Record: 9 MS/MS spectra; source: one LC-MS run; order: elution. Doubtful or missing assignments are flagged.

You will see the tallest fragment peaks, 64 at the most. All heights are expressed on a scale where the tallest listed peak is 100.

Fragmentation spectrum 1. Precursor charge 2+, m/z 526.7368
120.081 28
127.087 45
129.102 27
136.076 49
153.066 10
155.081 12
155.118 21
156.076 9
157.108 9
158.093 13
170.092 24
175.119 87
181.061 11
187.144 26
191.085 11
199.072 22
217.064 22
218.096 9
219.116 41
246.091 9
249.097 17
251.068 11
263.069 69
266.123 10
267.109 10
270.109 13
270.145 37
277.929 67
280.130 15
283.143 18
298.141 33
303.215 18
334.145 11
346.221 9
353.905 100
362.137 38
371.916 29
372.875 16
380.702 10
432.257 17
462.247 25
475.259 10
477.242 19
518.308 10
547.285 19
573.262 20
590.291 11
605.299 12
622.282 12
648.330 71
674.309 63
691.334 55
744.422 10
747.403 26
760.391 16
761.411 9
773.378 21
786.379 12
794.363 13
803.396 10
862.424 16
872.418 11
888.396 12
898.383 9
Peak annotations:
| m/z | ion |
|---|---|
| 175.119 | y1 +R |
| 346.221 | y2 +K(carb) |
| 475.259 | y3 +E |
| 590.291 | y4 +D |
| 691.334 | y5 +T |
| 263.069 | b2 +M(ox)D |
| 362.137 | b3 +V |
| 157.108 | y1-H2O |
| 158.093 | y1-NH3 |
| 573.262 | y4-NH3 |
| 674.309 | y5-NH3 |
| 773.378 | y6-NH3 |
| 888.396 | y7-NH3 |
| 199.072 | b2-CH4SO |
| 298.141 | b3-CH4SO |
| 334.145 | a3 |
Possible peptides:
* M(ox)DVTDEK(carb)R | 45%
* (carb)-M(ox)DVTDEKR | 30%
* another sequence or form | 25%
The fragments leave the site open.

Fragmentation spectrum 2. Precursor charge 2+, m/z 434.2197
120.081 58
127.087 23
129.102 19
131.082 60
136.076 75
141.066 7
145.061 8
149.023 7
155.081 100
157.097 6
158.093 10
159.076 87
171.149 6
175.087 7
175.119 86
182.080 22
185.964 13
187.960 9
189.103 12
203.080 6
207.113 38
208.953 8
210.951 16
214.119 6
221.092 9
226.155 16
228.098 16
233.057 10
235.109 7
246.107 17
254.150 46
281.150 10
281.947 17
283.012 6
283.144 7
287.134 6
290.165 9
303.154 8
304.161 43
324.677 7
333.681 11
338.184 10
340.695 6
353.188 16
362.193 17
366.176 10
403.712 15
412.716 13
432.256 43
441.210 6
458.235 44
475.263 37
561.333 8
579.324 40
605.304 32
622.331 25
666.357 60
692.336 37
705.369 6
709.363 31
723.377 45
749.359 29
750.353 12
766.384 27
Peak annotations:
| m/z | ion |
|---|---|
| 175.119 | y1 +R |
| 304.161 | y2 +E |
| 475.263 | y3 +K(carb) |
| 622.331 | y4 +F |
| 709.363 | y5 +S |
| 766.384 | y6 +G |
| 159.076 | b2 +TG |
| 246.107 | b3 +S |
| 158.093 | y1-NH3 |
| 287.134 | y2-NH3 |
| 458.235 | y3-NH3 |
| 605.304 | y4-NH3 |
| 303.154 | y4-NH3^2 |
| 692.336 | y5-NH3 |
| 749.359 | y6-NH3 |
| 141.066 | b2-H2O |
| 228.098 | b3-H2O |
| 131.082 | a2 |
| 145.061 | int. GS |
| 207.113 | int. SF-CO |
| 235.109 | int. SF |
| 120.081 | Imm-F |
Possible peptides:
* TGSFK(carb)ER | 90%

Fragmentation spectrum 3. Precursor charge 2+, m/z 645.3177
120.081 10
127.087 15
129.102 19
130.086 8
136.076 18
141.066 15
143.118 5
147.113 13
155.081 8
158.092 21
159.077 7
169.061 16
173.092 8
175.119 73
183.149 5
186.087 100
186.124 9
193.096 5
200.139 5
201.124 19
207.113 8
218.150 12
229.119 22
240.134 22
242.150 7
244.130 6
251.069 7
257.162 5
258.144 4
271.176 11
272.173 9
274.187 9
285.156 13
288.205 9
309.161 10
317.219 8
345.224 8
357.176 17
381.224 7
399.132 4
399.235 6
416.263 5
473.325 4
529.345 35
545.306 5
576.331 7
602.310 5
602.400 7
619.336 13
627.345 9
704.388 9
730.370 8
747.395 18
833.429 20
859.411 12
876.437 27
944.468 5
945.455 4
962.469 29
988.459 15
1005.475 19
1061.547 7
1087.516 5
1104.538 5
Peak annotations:
| m/z | ion |
|---|---|
| 175.119 | y1 +R |
| 274.187 | y2 +V |
| 345.224 | y3 +A |
| 619.336 | y5 +CK[+43.0058] |
| 747.395 | y6 +Q |
| 876.437 | y7 +E |
| 1005.475 | y8 +E |
| 1104.538 | y9 +V |
| 186.087 | b2 +AN |
| 285.156 | b3 +V |
| 602.310 | y5-NH3 |
| 730.370 | y6-NH3 |
| 859.411 | y7-NH3 |
| 988.459 | y8-NH3 |
| 1087.516 | y9-NH3 |
| 169.061 | b2-NH3 |
| 158.092 | a2 |
| 257.162 | a3 |
| 201.124 | int. VE-CO |
| 229.119 | int. VE |
Possible peptides:
* ANVEEQCK[+43.0058]AVR | 35%
* another sequence or form | 65%

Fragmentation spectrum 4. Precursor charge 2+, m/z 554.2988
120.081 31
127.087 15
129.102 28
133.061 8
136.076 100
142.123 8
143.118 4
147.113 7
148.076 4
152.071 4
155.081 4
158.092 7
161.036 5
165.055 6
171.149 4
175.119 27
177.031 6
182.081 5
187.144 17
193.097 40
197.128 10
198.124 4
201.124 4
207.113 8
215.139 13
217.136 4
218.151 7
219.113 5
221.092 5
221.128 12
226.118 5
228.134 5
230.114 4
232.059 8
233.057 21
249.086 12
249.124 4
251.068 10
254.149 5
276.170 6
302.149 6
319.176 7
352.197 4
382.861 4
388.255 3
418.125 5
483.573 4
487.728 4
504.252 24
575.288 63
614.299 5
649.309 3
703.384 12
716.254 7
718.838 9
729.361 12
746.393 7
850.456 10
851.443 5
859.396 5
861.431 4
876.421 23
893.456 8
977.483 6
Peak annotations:
| m/z | ion |
|---|---|
| 175.119 | y1 +R |
| 319.176 | y3 +GS |
| 504.252 | y5 +GQ |
| 575.288 | y6 +A |
| 746.393 | y7 +K(carb) |
| 893.456 | y8 +F |
| 215.139 | b2 +IT |
| 158.092 | y1-NH3 |
| 302.149 | y3-NH3 |
| 729.361 | y7-NH3 |
| 876.421 | y8-NH3 |
| 977.483 | y9-NH3 |
| 197.128 | b2-H2O |
| 187.144 | a2 |
| 120.081 | Imm-F |
Possible peptides:
* ITFK(carb)AGQGSR | 85%
* another sequence or form | 15%

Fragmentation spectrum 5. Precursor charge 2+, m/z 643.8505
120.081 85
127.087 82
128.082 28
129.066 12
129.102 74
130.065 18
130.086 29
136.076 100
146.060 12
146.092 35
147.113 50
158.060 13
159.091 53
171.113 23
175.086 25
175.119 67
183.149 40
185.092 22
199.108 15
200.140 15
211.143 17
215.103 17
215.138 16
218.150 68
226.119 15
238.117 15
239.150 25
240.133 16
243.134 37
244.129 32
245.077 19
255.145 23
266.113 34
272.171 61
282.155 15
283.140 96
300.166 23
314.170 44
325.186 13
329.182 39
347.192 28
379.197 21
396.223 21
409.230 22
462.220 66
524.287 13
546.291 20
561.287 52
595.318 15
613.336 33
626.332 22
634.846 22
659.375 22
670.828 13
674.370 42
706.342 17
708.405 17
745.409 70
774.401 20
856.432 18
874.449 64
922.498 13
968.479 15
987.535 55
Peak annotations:
| m/z | ion |
|---|---|
| 147.113 | y1 +K |
| 218.150 | y2 +A |
| 347.192 | y3 +E |
| 462.220 | y4 +D |
| 561.287 | y5 +V |
| 674.370 | y6 +L |
| 745.409 | y7 +A |
| 874.449 | y8 +E |
| 987.535 | y9 +L |
| 300.166 | b2 +QK(carb) |
| 613.336 | b5 +LEA |
| 129.102 | y1-H2O |
| 130.086 | y1-NH3 |
| 200.140 | y2-H2O |
| 329.182 | y3-H2O |
| 282.155 | b2-H2O |
| 283.140 | b2-NH3 |
| 396.223 | b3-NH3 |
| 524.287 | b4-H2O |
| 595.318 | b5-H2O |
| 708.405 | b6-H2O |
| 922.498 | b8-H2O |
| 272.171 | a2 |
| 634.846 | parent-H2O^2 |
| 215.103 | int. VD |
| 215.138 | int. LE-CO |
| 243.134 | int. LE |
| 245.077 | int. DE |
| 314.170 | int. LEA |
Possible peptides:
* QK(carb)LEALVDEAK | 90%

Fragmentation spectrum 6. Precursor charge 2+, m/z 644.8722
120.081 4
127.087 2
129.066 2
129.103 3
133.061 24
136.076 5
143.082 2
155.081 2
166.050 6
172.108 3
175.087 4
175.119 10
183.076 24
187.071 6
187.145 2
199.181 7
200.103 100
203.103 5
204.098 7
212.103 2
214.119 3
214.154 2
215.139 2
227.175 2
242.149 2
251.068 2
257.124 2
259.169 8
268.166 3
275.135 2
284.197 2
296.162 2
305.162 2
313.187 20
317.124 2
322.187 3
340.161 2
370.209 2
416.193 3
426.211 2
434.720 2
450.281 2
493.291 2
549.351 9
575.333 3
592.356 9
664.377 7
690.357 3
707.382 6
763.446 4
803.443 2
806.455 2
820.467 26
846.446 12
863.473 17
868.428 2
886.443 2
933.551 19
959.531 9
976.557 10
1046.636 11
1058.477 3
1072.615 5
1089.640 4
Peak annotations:
| m/z | ion |
|---|---|
| 175.119 | y1 +R |
| 322.187 | y2 +F |
| 493.291 | y3 +K(carb) |
| 592.356 | y4 +V |
| 707.382 | y5 +D |
| 806.455 | y6 +V |
| 863.473 | y7 +G |
| 976.557 | y8 +L |
| 1089.640 | y9 +I |
| 200.103 | b2 +AQ |
| 313.187 | b3 +I |
| 305.162 | y2-NH3 |
| 575.333 | y4-NH3 |
| 690.357 | y5-NH3 |
| 846.446 | y7-NH3 |
| 959.531 | y8-NH3 |
| 1072.615 | y9-NH3 |
| 183.076 | b2-NH3 |
| 296.162 | b3-NH3 |
| 172.108 | a2 |
| 199.181 | int. IL-CO |
| 214.154 | int. QI-CO |
| 227.175 | int. IL |
| 242.149 | int. QI |
| 284.197 | int. ILG |
| 120.081 | Imm-F |
Possible peptides:
* AQILGVDVK(carb)FR | 85%
* another sequence or form | 15%

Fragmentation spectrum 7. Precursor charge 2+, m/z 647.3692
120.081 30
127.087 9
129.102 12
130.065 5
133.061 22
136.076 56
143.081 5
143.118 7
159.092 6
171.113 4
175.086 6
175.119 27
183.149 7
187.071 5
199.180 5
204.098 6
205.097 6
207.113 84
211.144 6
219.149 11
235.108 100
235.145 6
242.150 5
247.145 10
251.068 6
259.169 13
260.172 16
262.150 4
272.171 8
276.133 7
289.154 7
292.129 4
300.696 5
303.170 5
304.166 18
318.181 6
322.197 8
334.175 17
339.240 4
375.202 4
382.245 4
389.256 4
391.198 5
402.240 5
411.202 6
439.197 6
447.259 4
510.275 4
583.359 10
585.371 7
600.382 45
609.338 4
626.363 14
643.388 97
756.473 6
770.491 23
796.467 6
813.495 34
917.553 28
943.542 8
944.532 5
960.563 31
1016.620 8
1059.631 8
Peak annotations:
| m/z | ion |
|---|---|
| 175.119 | y1 +R |
| 262.150 | y2 +S |
| 643.388 | y5 +PLK(carb) |
| 322.197 | y5^2 |
| 756.473 | y6 +I |
| 813.495 | y7 +G |
| 960.563 | y8 +F |
| 1059.631 | y9 +V |
| 235.108 | b2 +AY |
| 334.175 | b3 +V |
| 626.363 | y5-NH3 |
| 796.467 | y7-NH3 |
| 943.542 | y8-NH3 |
| 207.113 | a2 |
| 143.118 | int. GI-CO |
| 171.113 | int. GI |
| 183.149 | int. IP-CO |
| 205.097 | int. FG |
| 211.144 | int. IP |
| 219.149 | int. VF-CO |
| 247.145 | int. VF |
| 304.166 | int. VFG |
| 318.181 | int. FGI |
| 382.245 | int. PLK(carb) |
| 120.081 | Imm-F |
| 136.076 | Imm-Y |
Possible peptides:
* AYVFGIPLK(carb)SR | 90%

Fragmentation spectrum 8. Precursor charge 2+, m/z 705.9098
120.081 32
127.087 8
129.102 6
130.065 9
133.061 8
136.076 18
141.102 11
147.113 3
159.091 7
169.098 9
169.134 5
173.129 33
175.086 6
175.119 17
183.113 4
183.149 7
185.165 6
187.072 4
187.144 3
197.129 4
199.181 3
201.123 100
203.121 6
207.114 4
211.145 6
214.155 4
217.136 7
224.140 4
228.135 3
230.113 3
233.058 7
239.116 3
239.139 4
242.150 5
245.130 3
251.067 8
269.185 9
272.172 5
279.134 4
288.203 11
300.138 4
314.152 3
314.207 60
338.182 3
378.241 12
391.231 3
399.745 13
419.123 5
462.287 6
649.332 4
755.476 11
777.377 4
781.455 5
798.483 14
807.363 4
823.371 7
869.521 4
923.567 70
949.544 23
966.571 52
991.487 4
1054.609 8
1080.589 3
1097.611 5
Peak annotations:
| m/z | ion |
|---|---|
| 175.119 | y1 +R |
| 288.203 | y2 +L |
| 798.483 | y6 |
| 399.745 | y6^2 |
| 869.521 | y7 +A |
| 966.571 | y8 +P |
| 1097.611 | y9 +M |
| 201.123 | b2 +SL |
| 314.207 | b3 +L |
| 781.455 | y6-NH3 |
| 391.231 | y6-NH3^2 |
| 949.544 | y8-NH3 |
| 1080.589 | y9-NH3 |
| 183.113 | b2-H2O |
| 173.129 | a2 |
| 141.102 | int. PA-CO |
| 169.098 | int. PA |
| 183.149 | int. PL-CO |
| 211.145 | int. PL |
| 217.136 | int. LM-CO |
| 245.130 | int. LM |
| 300.138 | int. MPA |
Possible peptides:
* SLLMPAPLK(carb)ELR | 90%

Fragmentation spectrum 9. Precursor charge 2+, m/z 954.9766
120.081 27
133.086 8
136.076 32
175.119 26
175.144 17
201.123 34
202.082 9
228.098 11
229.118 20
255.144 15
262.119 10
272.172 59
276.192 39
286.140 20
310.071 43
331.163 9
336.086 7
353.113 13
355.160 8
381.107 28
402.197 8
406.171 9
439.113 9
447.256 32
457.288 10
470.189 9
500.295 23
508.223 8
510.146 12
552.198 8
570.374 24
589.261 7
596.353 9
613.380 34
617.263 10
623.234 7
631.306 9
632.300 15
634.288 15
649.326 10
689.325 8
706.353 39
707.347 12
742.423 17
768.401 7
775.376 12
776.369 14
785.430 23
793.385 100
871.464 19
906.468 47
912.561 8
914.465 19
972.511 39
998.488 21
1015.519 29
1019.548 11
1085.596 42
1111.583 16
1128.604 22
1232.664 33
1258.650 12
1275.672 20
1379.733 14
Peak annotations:
| m/z | ion |
|---|---|
| 175.119 | y1 +R |
| 272.172 | y2 +P |
| 500.295 | y4 +GK(carb) |
| 613.380 | y5 +I |
| 785.430 | y7 +GD |
| 914.465 | y8 +E |
| 1015.519 | y9 +T |
| 1128.604 | y10 +L |
| 1275.672 | y11 +F |
| 229.118 | b2 +DL |
| 286.140 | b3 +G |
| 634.288 | b6 +SNF |
| 255.144 | y2-NH3 |
| 596.353 | y5-NH3 |
| 768.401 | y7-NH3 |
| 998.488 | y9-NH3 |
| 1111.583 | y10-NH3 |
| 1258.650 | y11-NH3 |
| 355.160 | b4-H2O |
| 470.189 | b5-NH3 |
| 617.263 | b6-NH3 |
| 201.123 | a2 |
| 406.171 | int. GSNF |
| 120.081 | Imm-F |
Possible peptides:
* DLGSNFFLTEGDIGK(carb)PR | 85%
* another sequence or form | 15%

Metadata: Proteolytic enzyme: trypsin.